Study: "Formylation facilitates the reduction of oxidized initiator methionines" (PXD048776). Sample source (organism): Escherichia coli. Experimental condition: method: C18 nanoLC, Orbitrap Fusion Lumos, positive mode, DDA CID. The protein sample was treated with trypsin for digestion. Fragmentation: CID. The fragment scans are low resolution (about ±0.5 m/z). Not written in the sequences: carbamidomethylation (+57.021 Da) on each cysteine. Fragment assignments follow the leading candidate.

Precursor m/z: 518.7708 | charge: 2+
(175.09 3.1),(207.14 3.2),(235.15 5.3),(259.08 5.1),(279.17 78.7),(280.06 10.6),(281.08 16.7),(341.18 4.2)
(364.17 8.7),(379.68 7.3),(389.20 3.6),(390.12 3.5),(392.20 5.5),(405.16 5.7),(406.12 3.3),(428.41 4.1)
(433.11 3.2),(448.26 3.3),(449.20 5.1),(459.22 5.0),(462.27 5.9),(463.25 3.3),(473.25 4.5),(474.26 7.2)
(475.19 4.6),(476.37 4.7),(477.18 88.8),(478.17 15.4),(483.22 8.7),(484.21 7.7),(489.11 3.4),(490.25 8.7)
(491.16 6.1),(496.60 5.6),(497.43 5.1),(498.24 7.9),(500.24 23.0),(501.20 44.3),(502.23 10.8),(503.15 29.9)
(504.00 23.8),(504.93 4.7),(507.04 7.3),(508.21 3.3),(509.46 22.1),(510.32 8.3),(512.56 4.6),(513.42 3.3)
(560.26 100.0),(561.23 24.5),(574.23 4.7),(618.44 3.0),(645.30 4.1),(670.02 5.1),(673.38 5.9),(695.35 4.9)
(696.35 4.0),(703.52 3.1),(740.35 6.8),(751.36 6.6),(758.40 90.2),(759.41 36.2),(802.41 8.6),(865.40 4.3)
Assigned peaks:
m/z 279.17: y2
m/z 392.20: y3
m/z 560.26: y5
m/z 673.38: y6
m/z 802.41: y7
m/z 235.15: b2
m/z 364.17: b3
m/z 477.18: b4
m/z 574.23: b5
m/z 645.30: b6
m/z 758.40: b7
m/z 459.22: b4-H2O
m/z 740.35: b7-H2O
m/z 207.14: a2
m/z 449.20: a4
m/z 478.17: b4 13C
m/z 561.23: y5 13C
m/z 759.41: b7 13C
Match: SFELPALPY [near certain, 99%]
PTMs: none
Calculated mass: 1035.5277 Da
Explained intensity: 57%
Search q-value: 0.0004
From protein: Superoxide dismutase [Fe] (sodB, P0AGD5)
Protein positions: 2-10
Species: Escherichia coli
Precursor neutral mass: 1035.527 Da
Peptide ends: one end was not made by the enzyme
Order taken from the database: S1-F2, P8-Y9